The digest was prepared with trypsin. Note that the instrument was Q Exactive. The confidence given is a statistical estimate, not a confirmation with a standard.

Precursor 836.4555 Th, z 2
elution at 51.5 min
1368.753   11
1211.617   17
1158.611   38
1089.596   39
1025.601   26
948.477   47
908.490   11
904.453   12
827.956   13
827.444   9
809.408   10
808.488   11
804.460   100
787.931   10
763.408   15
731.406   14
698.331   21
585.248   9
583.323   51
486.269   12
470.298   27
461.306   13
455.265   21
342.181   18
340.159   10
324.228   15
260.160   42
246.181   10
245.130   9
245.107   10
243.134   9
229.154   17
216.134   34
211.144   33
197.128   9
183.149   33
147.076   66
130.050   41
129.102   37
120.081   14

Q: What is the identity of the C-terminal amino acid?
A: That is lysine (K).

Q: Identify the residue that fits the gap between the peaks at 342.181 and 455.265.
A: The peaks are 113.084 apart, matching leucine or isoleucine (L/I) with residue mass 113.084.

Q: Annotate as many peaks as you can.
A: 246.181 (y2 +VK), 461.306 (y4 +SK), 1089.596 (y10), 787.931 (y14++), 342.181 (b3 +PPF), 455.265 (b4 +L), 583.323 (b5 +Q), 908.490 (b8 +PEV), 1211.617 (b11 +M[Oxidation]GV), 763.408 (b14++ +SKV), 129.102 (y1-H2O), 229.154 (y2-NH3), 1025.601 (y10-CH4SO), 804.460 (precursor-CH4SO++), 486.269 (int(PFLQ)), 120.081 (imm(F))

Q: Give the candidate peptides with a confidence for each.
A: PPFLQPEVM[Oxidation]GVSKVK (prob. 90%)

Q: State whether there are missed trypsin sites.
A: Missed cleavages: 1; C-terminal to K13.

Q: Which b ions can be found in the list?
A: b3, b4, b5, b8, b11 and b14.

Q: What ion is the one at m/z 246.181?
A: mz=246.181; ion=y2; description=the last 2 residues (VK), charge 1+